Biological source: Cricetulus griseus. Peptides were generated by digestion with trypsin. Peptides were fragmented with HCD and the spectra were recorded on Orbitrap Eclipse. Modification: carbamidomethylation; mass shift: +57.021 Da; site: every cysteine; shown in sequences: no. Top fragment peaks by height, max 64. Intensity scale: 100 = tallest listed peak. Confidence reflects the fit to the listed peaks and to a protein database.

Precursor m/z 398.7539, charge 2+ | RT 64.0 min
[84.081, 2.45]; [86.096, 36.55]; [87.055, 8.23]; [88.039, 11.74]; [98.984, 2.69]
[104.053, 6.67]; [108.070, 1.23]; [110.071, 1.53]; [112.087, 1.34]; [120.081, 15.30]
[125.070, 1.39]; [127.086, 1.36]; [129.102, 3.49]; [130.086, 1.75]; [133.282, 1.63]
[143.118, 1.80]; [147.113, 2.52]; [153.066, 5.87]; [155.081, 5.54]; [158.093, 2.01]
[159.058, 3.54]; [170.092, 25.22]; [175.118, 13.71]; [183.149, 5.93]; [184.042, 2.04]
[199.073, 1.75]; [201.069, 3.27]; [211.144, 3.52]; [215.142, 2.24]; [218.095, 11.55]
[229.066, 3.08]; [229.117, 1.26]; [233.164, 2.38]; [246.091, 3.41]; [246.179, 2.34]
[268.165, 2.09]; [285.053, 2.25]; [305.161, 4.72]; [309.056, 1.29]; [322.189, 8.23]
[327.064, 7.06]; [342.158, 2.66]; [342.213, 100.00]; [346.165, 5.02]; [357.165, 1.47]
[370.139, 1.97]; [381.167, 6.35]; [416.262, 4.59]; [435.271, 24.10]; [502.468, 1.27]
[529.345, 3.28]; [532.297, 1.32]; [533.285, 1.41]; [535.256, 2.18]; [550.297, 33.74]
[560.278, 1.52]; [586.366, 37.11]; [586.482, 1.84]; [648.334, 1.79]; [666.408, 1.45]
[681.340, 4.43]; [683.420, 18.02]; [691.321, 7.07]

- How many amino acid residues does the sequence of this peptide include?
  Number of residues: 7.

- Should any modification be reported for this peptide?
  No.

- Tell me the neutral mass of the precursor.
  That works out to 795.493 Da: (m/z − 1.00728) × 2.

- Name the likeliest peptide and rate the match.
  LPGIQLR
P(correct): 98%

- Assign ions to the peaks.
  [(342.213, "y6++"), (586.366, "y5"), (86.096, "immonium L/I"), (683.420, "y6"), (175.118, "y1"), (183.149, "a2"), (155.081, "PG internal"), (416.262, "y3"), (211.144, "b2"), (529.345, "y4"), (268.165, "b3"), (158.093, "y1-NH3"), (127.086, "PG-CO internal"), (112.087, "immonium R-NH3")]

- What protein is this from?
  Protein AHNAK2 isoform X2 (Ahnak2, A0A9J7FZR3), residues 5402 to 5408 (other genes whose proteins hold it: 1).

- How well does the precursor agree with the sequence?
  Theory gives m/z 398.7556; the error is then -4.3 ppm.

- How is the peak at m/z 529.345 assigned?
  The ion at m/z 529.345 is y4, corresponding to the last 4 residues (IQLR), charge 1+.